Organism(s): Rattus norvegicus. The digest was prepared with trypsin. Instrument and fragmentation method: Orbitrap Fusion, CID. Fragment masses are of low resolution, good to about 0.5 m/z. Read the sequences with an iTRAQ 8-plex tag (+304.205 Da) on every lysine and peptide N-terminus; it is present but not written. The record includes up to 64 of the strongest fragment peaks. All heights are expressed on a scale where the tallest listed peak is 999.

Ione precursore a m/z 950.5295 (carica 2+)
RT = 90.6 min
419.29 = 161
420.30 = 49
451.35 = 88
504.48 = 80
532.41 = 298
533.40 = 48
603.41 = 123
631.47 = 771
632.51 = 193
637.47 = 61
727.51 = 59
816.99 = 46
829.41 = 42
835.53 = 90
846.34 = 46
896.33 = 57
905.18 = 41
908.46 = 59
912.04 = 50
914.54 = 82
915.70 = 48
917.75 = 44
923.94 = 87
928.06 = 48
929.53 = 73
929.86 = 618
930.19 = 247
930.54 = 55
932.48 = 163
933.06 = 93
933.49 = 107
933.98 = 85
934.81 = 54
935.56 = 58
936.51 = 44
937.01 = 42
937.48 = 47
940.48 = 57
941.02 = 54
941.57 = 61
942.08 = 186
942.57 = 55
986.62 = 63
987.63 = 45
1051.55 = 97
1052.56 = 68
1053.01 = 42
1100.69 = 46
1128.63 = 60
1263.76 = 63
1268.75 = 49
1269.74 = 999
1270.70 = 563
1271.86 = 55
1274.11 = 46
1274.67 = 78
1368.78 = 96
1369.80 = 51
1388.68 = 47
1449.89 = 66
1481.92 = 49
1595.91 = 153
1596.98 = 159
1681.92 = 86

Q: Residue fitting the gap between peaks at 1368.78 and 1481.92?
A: A residue mass of 113.08, that of leucine or isoleucine (L/I), matches the observed gap of 113.14.

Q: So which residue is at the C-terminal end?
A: Lysine (K)

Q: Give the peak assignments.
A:
y1 +K 451.35
y3 +GE 637.47
y6 +SVY 986.62
y9 +PGE 1269.74
y10 +V 1368.78
y11 +L 1481.92
b1 +N 419.29
b2 +L 532.41
b3 +V 631.47
b6 +PGE 914.54
b8 +SV 1100.69
b9 +Y 1263.76
b11 +GE 1449.89
a2 504.48
a3 603.41
parent-H2O++ 941.57
b1 M+1 420.30
b2 M+1 533.40
b3 M+1 632.51
b6 M+1 915.70
y6 M+1 987.63
y9 M+1 1270.70
y10 M+1 1369.80

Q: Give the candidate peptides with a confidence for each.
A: NLVPGESVYGEK (prob. 99%)

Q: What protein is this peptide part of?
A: rRNA 2'-O-methyltransferase fibrillarin (Fbl, P22509), residues 116 to 127.

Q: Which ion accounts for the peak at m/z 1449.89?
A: m/z 1449.89 is identified as b11, representing the first 11 residues (NLVPGESVYGE), charge 1+.